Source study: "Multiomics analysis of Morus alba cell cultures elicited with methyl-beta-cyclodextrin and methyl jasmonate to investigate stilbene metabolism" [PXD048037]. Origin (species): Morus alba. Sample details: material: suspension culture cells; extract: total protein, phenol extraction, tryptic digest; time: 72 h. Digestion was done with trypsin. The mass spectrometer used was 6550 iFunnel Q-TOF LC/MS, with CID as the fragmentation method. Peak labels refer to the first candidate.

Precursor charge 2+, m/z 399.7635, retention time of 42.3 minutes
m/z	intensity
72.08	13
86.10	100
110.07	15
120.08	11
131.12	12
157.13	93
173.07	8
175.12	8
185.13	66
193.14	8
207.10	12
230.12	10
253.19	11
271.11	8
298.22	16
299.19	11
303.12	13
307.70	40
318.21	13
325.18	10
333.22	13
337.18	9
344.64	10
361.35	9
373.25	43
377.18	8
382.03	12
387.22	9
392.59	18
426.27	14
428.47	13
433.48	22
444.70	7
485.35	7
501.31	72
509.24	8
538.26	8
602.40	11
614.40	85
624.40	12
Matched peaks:
- imm. L/I, 86.10
- a2, 157.13
- y5, 614.40
- y4, 501.31
- b2, 185.13
- y3, 373.25
- y5++, 307.70
- b3, 298.22
- b4, 426.27
- imm. V, 72.08
- b6, 624.40
- y5-NH3++, 299.19
- y1, 175.12
Possible sequences:
* ALIQVVR 85%
Modified residues: none
Theoretical neutral mass: 797.5123 Da
Error: +0.2 ppm
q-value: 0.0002
From protein: ABC transporter B family member 29 (L484_019140, W9QUA0)
Protein positions: 149-155
Observed mass: 797.512 Da
Residues whose order the peaks leave open: A1-L2